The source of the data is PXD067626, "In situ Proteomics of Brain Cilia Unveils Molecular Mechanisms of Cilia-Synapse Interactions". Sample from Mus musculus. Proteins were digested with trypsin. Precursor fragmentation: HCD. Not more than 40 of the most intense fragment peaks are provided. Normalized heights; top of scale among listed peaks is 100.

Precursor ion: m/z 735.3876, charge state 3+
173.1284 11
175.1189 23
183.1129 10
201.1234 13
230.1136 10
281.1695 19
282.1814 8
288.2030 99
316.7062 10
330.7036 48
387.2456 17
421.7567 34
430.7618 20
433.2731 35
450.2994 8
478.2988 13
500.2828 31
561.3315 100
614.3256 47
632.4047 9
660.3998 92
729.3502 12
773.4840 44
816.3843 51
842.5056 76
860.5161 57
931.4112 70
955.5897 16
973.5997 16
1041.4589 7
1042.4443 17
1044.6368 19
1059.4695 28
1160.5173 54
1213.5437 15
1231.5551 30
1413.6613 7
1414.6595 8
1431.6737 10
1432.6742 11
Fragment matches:
175.12	y1
288.20	y2
500.28	y4
614.33	y5
729.35	y6
816.38	y7
931.41	y8
1059.47	y9
1160.52	y10
1231.56	y11
1431.67	y13
433.27	b1
561.33	b2
660.40	b3
773.48	b4
860.52	b5
973.60	b6
1044.64	b7
1041.46	y9-H2O
1042.44	y9-NH3
1213.54	y11-H2O
1413.66	y13-H2O
842.51	b5-H2O
955.59	b6-H2O
632.40	a3
173.13	internal LS-CO
183.11	internal LS-H2O
201.12	internal LS
230.11	internal TQ
1414.66	y13-H2O isotope
1432.67	y13 isotope
Sequence: (tmtpro)-QQVLSLATQDSDNPDLR
ID confidence: 99%
Theoretical neutral mass: 2203.1405 Da
Precursor mass error: +0.2 ppm
Matched intensity: 85%
Bonds covered: 15 of 16
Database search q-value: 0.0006
Observed mass: 2203.141 Da
Peptide ends: one end was not made by the enzyme